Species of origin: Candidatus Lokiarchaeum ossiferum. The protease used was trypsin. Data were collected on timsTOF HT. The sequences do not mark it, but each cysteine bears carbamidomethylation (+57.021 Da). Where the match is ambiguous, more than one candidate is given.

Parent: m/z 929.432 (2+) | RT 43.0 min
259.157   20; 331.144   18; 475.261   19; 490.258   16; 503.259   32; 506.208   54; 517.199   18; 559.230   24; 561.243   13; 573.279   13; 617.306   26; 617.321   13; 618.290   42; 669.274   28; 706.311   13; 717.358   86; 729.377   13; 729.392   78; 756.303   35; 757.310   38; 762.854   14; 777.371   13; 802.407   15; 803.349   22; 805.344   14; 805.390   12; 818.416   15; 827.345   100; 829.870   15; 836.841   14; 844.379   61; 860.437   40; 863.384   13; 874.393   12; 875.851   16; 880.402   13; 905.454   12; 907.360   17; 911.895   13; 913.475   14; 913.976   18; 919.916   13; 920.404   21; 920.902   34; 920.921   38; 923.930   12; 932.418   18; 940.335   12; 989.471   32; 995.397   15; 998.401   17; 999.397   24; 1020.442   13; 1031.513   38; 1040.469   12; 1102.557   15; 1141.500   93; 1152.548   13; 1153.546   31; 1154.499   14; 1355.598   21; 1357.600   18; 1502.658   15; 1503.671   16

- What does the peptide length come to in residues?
  Number of residues: 17.

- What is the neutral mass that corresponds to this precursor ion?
  The calculation (m/z − 1.00728) × 2 returns 1856.849 Da.

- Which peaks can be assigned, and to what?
  503.259 b5
506.208 y4
618.290 b6
669.274 y5
717.358 b7
756.303 y6
818.416 b8
827.345 y7
844.379 y15^2
920.921 p-NH3^2
1031.513 b10
1040.469 y9
1102.557 b11
1141.500 y10
1355.598 y12
1502.658 y13
1503.671 y13 isotope

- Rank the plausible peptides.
  AVGQFDVTNVASYEDDK (confidence 99%)

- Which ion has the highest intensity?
  Peak at m/z 827.345, assigned y7: the last 7 residues (ASYEDDK), charge 1+.

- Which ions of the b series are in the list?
  b5, b6, b7, b8, b10 and b11.